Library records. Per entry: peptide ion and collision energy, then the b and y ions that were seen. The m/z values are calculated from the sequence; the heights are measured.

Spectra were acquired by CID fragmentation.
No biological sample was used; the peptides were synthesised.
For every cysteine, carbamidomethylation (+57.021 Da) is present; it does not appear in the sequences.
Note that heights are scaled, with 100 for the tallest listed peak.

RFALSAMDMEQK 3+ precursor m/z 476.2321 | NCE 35
147.113, 5 <y1>
268.131, 5 <y4^2>
275.171, 8 <y2>
288.169, 9 <b5^2>
304.177, 1 <b2>
323.687, 10 <b6^2>
325.644, 17 <y5^2>
375.214, 18 <b3>
389.207, 49 <b7^2>
391.165, 63 <y6^2>
404.214, 21 <y3>
426.683, 29 <y7^2>
446.721, 42 <b8^2>
470.199, 79 <y8^2>
488.298, 21 <b4>
512.241, 26 <b9^2>
526.741, 3 <y9^2>
535.254, 27 <y4>
562.260, 4 <y10^2>
575.330, 29 <b5>
576.762, 25 <b10^2>
635.794, 2 <y11^2>
640.792, 50 <b11^2>
646.367, 81 <b6>
650.281, 100 <y5>
777.408, 8 <b7>
781.322, 38 <y6>
852.359, 5 <y7>
892.435, 7 <b8>
939.391, 2 <y8>

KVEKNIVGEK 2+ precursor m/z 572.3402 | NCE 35
228.171, 15 <b2>
276.155, 9 <y2>
458.759, 56 <y8^2>
811.504, 2 <b7>
868.525, 16 <b8>
916.510, 100 <y8>
997.568, 12 <b9>
1015.578, 3 <y9>

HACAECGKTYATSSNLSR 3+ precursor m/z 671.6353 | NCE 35
209.103, 7 <b2>
262.151, 2 <y2>
369.134, 4 <b3>
375.235, 2 <y3>
440.171, 5 <b4>
457.684, 5 <b8^2>
489.278, 6 <y4>
499.749, 16 <y9^2>
508.208, 15 <b9^2>
550.273, 5 <y10^2>
569.214, 19 <b5>
576.310, 23 <y5>
589.740, 19 <b10^2>
614.320, 9 <y11^2>
625.258, 16 <b11^2>
642.831, 14 <y12^2>
663.342, 38 <y6>
675.782, 1 <b12^2>
719.298, 5 <b13^2>
722.846, 12 <y13^2>
729.244, 10 <b6>
762.814, 5 <b14^2>
764.390, 53 <y7>
786.266, 20 <b7>
787.367, 11 <y14^2>
819.835, 3 <b15^2>
822.886, 12 <y15^2>
835.427, 44 <y8>
876.377, 6 <b16^2>
902.901, 100 <y16^2>
914.361, 32 <b8>
919.893, 3 <b17^2>
938.420, 23 <y17^2>
998.490, 35 <y9>
1099.538, 26 <y10>

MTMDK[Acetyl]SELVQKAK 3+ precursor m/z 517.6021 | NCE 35
233.095, 6 <b2>
343.732, 2 <y6^2>
346.245, 3 <y3>
451.769, 2 <y8^2>
474.303, 5 <y4>
479.163, 2 <b4>
489.717, 3 <b8^2>
536.822, 7 <y9^2>
573.372, 3 <y5>
594.335, 11 <y10^2>
649.268, 1 <b5>
659.855, 73 <y11^2>
686.456, 2 <y6>
702.847, 2 <b12^2>
710.379, 100 <y12^2>
865.343, 2 <b7>

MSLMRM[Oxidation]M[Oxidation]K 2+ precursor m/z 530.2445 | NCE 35
219.080, 15 <b2>
294.148, 12 <y2>
332.164, 21 <b3>
364.666, 6 <y5^2>
383.674, 3 <b6^2>
421.208, 100 <y6^2>
441.184, 6 <y3>
457.192, 36 <b7^2>
463.204, 3 <b4>
464.724, 100 <y7^2>
597.285, 27 <y4>
619.305, 21 <b5>
728.325, 48 <y5>
766.341, 27 <b6>
841.409, 30 <y6>
913.376, 42 <b7>
928.441, 27 <y7>

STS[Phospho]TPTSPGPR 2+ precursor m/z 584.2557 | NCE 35
189.087, 7 <b2>
272.172, 1 <y2>
356.085, 7 <b3>
426.246, 41 <y4>
457.133, 3 <b4>
490.216, 4 <y9^2>
513.278, 15 <y5>
540.740, 1 <y10^2>
554.186, 1 <b5>
614.326, 4 <y6>
655.233, 2 <b6>
711.378, 100 <y7>
742.266, 1 <b7>
812.426, 9 <y8>
979.424, 9 <y9>

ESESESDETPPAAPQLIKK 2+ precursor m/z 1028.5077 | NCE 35
388.292, 2 <y3>
531.837, 3 <y10^2>
562.199, 3 <b5>
646.882, 2 <y12^2>
649.231, 2 <b6>
726.487, 27 <y6>
747.912, 2 <y14^2>
764.258, 3 <b7>
797.524, 10 <y7>
812.433, 2 <y15^2>
855.949, 8 <y16^2>
868.561, 3 <y8>
893.301, 3 <b8>
920.470, 2 <y17^2>
955.455, 2 <b18^2>
963.986, 18 <y18^2>
965.614, 10 <y9>
994.348, 10 <b9>
1062.667, 100 <y10>
1163.715, 17 <y11>
1259.491, 3 <b12>
1292.757, 9 <y12>
1330.528, 7 <b13>
1407.784, 4 <y13>
1494.816, 5 <y14>
1781.808, 2 <b17>